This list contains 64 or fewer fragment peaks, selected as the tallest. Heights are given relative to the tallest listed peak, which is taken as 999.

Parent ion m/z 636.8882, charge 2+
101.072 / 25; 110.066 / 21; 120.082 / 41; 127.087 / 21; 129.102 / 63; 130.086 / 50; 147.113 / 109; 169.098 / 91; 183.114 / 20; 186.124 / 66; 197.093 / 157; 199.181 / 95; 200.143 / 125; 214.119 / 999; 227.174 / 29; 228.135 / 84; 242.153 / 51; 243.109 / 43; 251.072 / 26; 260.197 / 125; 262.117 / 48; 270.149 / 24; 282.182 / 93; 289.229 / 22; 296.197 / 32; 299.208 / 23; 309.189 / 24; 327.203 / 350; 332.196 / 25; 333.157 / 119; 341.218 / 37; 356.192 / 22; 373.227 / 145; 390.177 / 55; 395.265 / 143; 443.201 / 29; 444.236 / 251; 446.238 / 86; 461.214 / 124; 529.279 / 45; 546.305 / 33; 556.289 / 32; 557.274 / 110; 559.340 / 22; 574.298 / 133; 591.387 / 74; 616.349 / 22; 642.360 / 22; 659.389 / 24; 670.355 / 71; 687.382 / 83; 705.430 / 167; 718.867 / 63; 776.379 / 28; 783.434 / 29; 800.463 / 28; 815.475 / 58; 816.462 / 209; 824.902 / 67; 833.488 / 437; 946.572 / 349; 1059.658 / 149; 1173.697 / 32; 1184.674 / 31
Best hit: VNLIQNFAIIK
ID confidence: very high, 99%
Formula: C60H101N15O15; Explained intensity: 68%; From protein: KOW domain-containing protein (GSPATT00023145001, A0E3V5); Location: 214-224; Precursor neutral mass: 1271.762 Da; Order not fixed by the main ion series: F7-I9
Peak annotations: 101.07 -> immonium Q, 120.08 -> immonium F, 129.10 -> y1-H2O, 130.09 -> y1-NH3, 147.11 -> y1, 186.12 -> a2, 197.09 -> b2-NH3, 199.18 -> internal-LI-CO, 214.12 -> b2, 227.17 -> internal-LI, 228.14 -> internal-NL, 243.11 -> internal-QN, 260.20 -> y2, 262.12 -> internal-NF, 296.20 -> y5 2+, 299.21 -> a3, 309.19 -> b3-H2O, 327.20 -> b3, 332.20 -> internal-FAI, 333.16 -> internal-NFA, 341.22 -> internal-NLI, 356.19 -> internal-IQN, 390.18 -> internal-QNF, 446.24 -> internal-NFAI, 461.21 -> internal-QNFA, 591.39 -> y5, 705.43 -> y6, 816.46 -> y7-NH3, 833.49 -> y7, 946.57 -> y8, 1059.66 -> y9, 1173.70 -> y10

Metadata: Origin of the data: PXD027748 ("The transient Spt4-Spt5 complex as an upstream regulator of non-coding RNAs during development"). The sample was obtained from Paramecium tetraurelia. Sample conditions: material: whole-cell extract; time: beginning of sexual cycle (meiosis); medium: WGP medium, then starved; extract: anti-FLAG immunoprecipitate. Cleaved with trypsin. The mass spectrometer was Q Exactive.